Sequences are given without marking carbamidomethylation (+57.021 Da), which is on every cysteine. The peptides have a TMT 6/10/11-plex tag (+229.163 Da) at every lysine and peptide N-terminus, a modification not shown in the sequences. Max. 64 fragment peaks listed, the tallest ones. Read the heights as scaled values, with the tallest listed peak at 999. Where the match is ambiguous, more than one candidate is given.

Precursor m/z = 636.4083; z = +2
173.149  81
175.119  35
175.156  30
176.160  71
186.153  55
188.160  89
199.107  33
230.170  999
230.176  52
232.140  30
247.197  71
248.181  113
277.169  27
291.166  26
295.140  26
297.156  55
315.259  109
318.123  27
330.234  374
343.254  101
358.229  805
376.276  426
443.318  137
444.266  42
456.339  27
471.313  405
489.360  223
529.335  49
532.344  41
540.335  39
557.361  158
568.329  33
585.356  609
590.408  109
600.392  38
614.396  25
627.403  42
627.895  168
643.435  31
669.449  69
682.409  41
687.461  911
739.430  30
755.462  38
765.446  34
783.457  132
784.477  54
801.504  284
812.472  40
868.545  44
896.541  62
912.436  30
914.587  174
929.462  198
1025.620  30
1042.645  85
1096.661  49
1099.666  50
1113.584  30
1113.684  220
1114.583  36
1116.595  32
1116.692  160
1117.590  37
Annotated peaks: 376.276 -> y1 | 489.360 -> y2 | 590.408 -> y3 | 687.461 -> y4 | 801.504 -> y5 | 914.587 -> y6 | 358.229 -> b1 | 471.313 -> b2 | 585.356 -> b3 | 682.409 -> b4 | 783.457 -> b5 | 896.541 -> b6 | 669.449 -> y4-H2O | 784.477 -> y5-NH3 | 568.329 -> b3-NH3 | 765.446 -> b5-H2O | 330.234 -> a1 | 443.318 -> a2 | 557.361 -> a3 | 755.462 -> a5 | 868.545 -> a6 | 627.403 -> precursor-H2O(2+) | 627.895 -> precursor-NH3(2+) | 199.107 -> internal PT | 230.170 -> intact tag
Potential peptides:
1. QLNPTLK: 99%
Modified residues: only the fixed ones | Molecular formula: C52[13C]8H104N12[15N]2O15 | Precursor error: +0.5 ppm | Share of listed intensity explained: 73% | Cleavages seen: 6 of 6 | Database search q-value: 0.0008 | Source protein: Inactive phospholipase C-like protein 1 (Plcl1, Q62688) | Position in protein: 271-277 | Precursor neutral mass: 1270.802 Da | Order not fixed by the main ion series: none

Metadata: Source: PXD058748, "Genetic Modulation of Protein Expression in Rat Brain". The biological source of the sample is Rattus norvegicus. The sample: material: whole brain. For digestion, trypsin was used. Fragmentation: HCD; instrument: Orbitrap Fusion.